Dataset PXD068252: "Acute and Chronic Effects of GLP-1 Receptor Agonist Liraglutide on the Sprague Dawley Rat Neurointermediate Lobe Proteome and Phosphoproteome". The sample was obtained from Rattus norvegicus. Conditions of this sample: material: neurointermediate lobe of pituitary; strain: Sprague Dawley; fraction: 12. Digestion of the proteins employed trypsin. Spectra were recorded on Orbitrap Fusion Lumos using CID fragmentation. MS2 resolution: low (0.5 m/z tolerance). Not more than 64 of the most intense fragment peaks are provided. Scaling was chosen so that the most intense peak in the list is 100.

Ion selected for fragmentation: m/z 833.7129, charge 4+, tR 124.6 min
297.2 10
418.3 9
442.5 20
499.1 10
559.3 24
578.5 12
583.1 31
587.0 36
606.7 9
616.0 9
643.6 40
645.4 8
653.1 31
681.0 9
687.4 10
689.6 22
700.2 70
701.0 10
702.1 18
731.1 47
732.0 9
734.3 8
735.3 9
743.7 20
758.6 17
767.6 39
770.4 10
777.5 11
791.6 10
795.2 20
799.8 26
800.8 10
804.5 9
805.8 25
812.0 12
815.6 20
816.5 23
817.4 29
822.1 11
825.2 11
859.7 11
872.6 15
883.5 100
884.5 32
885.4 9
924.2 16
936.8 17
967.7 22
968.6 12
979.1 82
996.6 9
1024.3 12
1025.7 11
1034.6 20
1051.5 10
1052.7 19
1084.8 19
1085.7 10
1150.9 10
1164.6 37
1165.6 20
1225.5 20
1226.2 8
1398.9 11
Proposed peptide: [TMTpro]-IINLGPIM[Oxidation]LISEEQPAQPALPVQPEGTR
Confidence: 0.99
PTMs: a TMTpro tag on the N-terminus and oxidation on M8 | Elemental formula: C142[13C]7H248N36[15N]2O45S | Explained intensity: 54% | Cleavages seen: 17 of 27 | Precursor neutral mass: 3330.822 Da | Order not shown by the fragments: I2-N3, P6-I7, P15-Q17, P18-A19, P21-V22, P24-R28
Interpreted peaks: 883.5 is y8; 700.2 is b10²⁺; 731.1 is y14²⁺; 643.6 is b9²⁺; 1164.6 is y11; 587.0 is b8²⁺; 884.5 is y8 iso1; 583.1 is y11²⁺; 559.3 is y5; 967.7 is y18²⁺; 1165.6 is y11 iso1; 815.6 is b5; 1225.5 is b20²⁺; 442.5 is y8²⁺; 795.2 is y15²⁺; 1084.8 is b17²⁺; 758.6 is b4; 936.8 is b14²⁺; 924.2 is y17²⁺; 1024.3 is y19²⁺; 859.7 is y16²⁺; 1025.7 is b7; 1398.9 is b10; 499.1 is y9²⁺; 687.4 is y6; 996.6 is y9; 418.3 is b1; 645.4 is b3